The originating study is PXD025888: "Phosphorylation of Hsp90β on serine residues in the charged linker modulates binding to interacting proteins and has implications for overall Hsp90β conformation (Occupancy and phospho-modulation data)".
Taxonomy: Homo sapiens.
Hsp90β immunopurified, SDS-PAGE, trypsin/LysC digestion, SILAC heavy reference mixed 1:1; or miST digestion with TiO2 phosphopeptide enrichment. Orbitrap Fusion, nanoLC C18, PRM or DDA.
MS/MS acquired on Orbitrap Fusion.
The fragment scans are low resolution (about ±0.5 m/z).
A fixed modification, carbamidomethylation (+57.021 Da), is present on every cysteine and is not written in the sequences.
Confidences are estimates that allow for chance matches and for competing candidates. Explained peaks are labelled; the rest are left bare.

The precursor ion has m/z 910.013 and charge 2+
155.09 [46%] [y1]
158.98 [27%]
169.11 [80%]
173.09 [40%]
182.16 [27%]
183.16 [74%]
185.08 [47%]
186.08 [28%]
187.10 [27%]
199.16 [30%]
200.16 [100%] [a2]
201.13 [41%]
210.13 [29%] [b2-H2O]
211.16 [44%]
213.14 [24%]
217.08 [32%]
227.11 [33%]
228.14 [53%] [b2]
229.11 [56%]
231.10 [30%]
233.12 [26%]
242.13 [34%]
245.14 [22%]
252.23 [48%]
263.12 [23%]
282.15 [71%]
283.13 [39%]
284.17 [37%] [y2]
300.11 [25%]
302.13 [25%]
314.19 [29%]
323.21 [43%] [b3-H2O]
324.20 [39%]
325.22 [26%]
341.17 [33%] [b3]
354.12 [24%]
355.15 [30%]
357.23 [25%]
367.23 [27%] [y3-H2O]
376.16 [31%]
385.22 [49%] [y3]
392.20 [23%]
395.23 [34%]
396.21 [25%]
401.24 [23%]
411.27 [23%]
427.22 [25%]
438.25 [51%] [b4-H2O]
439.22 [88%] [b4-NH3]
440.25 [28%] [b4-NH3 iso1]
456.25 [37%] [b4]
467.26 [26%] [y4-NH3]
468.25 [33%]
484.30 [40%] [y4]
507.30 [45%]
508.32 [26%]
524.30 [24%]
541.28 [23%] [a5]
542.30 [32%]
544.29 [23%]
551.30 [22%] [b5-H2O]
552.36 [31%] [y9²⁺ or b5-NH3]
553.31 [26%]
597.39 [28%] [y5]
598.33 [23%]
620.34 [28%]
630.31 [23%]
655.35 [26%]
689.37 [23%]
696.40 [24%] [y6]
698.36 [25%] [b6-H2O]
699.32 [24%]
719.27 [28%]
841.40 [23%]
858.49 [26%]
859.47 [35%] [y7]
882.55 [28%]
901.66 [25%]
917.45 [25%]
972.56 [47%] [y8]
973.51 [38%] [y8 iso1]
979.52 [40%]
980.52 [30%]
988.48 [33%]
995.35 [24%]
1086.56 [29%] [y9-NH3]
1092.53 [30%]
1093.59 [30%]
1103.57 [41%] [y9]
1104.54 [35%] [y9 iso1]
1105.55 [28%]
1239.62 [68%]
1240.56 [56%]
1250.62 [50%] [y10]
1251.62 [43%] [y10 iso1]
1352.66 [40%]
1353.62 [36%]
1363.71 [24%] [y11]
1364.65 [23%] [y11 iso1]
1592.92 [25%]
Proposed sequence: QVLDLFMLYVLVTEK[Label:13C(6)15N(2)]
Probability: 0.99
Runners-up: n/a
PTMs: a heavy SILAC label on K15; Theoretical neutral mass: 1818.0092 Da; Intensity explained: 35%; Bond coverage: 13 of 14; Protein: AT-rich interactive domain-containing protein 3A (ARID3A, Q99856); Residues: 268-282; Species: Homo sapiens; Residues whose order the peaks leave open: Q1-V2